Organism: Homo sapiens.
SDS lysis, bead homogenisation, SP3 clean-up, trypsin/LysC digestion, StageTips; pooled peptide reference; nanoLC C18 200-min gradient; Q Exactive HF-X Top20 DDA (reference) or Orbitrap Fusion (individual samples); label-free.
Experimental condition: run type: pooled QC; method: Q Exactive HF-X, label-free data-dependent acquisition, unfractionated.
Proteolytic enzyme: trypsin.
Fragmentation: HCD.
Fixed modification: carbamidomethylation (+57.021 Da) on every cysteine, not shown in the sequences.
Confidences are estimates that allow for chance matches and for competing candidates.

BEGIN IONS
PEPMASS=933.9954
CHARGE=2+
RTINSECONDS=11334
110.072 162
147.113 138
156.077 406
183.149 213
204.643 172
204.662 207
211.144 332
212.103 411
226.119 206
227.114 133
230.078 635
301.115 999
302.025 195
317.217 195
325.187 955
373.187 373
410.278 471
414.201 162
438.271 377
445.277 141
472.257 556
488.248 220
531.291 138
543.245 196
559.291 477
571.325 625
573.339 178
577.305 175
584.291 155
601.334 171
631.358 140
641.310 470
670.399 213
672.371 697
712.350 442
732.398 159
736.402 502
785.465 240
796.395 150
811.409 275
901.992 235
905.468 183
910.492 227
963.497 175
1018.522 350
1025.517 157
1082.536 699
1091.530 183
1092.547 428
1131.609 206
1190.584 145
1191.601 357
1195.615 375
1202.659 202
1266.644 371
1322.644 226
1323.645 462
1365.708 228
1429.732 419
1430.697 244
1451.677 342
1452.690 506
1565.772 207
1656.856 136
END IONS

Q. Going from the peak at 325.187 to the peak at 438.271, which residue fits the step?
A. The spacing of 113.084 matches leucine or isoleucine (L/I), whose residue mass is 113.084.

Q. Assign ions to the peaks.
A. 156.077 -> y1, 227.114 -> y2, 584.291 -> y5, 641.310 -> y6, 712.350 -> y7, 811.409 -> y8, 910.492 -> y9, 1025.517 -> y10, 1082.536 -> y11, 1195.615 -> y12, 1266.644 -> y13, 1429.732 -> y14, 1656.856 -> y16, 211.144 -> b2, 325.187 -> b3, 438.271 -> b4, 601.334 -> b5, 672.371 -> b6, 785.465 -> b7, 1202.659 -> y13-CH4SO, 183.149 -> a2, 410.278 -> a4, 573.339 -> a5, 901.992 -> parent-CH4SO²⁺, 226.119 -> int AGP, 488.248 -> int PNIY, 559.291 -> int PNIYA, 110.072 -> H immonium

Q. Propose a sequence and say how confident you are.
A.
1) IPNIYAIGDVVAGPM(ox)LAH [very likely]
2) IPNIYAIGDVVAGP(ox)MLAH [long shot]
The site of the modification is ambiguous.

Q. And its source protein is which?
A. Dihydrolipoyl dehydrogenase, mitochondrial (DLD, P09622), residues 347 to 364.